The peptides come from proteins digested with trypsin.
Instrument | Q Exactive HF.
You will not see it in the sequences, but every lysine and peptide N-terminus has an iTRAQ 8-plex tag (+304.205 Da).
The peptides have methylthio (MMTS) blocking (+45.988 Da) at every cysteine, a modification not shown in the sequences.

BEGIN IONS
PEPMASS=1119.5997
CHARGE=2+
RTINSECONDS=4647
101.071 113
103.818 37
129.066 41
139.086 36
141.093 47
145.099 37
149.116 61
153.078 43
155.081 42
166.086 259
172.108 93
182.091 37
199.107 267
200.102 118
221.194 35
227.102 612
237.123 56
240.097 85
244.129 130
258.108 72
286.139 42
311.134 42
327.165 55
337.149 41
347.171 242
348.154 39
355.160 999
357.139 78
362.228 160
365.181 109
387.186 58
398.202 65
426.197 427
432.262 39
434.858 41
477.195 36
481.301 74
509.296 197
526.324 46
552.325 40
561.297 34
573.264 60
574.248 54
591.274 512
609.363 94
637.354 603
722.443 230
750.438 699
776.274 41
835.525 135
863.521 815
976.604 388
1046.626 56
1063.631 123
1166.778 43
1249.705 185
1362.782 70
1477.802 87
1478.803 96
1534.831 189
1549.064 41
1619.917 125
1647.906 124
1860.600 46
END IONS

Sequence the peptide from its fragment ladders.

Neutral mass 2237.185 Da (precursor m/z 1119.5997, 2+).

y ions read from the C-terminal end; the starting point is water plus a proton (19.018):
y1 166.086: +147.068 = F
y2 237.123: +71.037 = A
y3 365.181: +128.058 = Q
y5 591.274: +226.093 = a mass that would fit E + P
Intact peptide (MH+) less the final y ion: 1646.92 = a gap of unknown composition

b series read N-terminus first; origin at a proton (1.007):
b1 362.228: +361.221 = G with the terminal +304.21
b2 509.296: +147.068 = F
b3 637.354: +128.058 = Q
b4 750.438: +113.084 = L/I
b5 863.521: +113.083 = L/I
b6 976.604: +113.083 = L/I
b7 1063.631: +87.027 = S
b 1249.705: +186.074 = a mass that would fit W, or A + D, or E + G
b 1362.782: +113.077 = L/I
b 1477.802: +115.020 = D
b 1534.831: +57.029 = G
b 1647.906: +113.075 = L/I

That gives GFQLLLS[186.074]LDGL[226.093]QAF; these steps do not settle the rest. Read L as L or I.

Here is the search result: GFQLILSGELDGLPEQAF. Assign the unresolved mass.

GE weighs 186.064, for the gap of 186.074.
PE weighs 226.095, for the gap of 226.093.
Calculated mass 2237.189 Da; observed 2237.185 Da.

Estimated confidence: 99%
Explained peaks: 166.086 is y_1, 237.123 is y_2, 365.181 is y_3, 591.274 is y_5, 362.228 is b_1, 509.296 is b_2, 637.354 is b_3, 750.438 is b_4, 863.521 is b_5, 976.604 is b_6, 1063.631 is b_7, 1249.705 is b_9, 1362.782 is b_10, 1477.802 is b_11, 1534.831 is b_12, 1647.906 is b_13, 347.171 is y_3-18, 348.154 is y_3-17, 477.195 is y_4-17, 573.264 is y_5-18, 574.248 is y_5-17, 1046.626 is b_7-17, 481.301 is a_2, 609.363 is a_3, 722.443 is a_4, 835.525 is a_5, 1619.917 is a_13, 172.108 is internal QA-28, 199.107 is internal PE-28, 200.102 is internal QA, 227.102 is internal PE, 240.097 is internal EQ-18, 258.108 is internal EQ, 286.139 is internal LDG, 337.149 is internal PEQ-18, 355.160 is internal PEQ, 387.186 is internal LSGE, 426.197 is internal PEQA, 101.071 is immonium Q, 1478.803 is b_11 isotope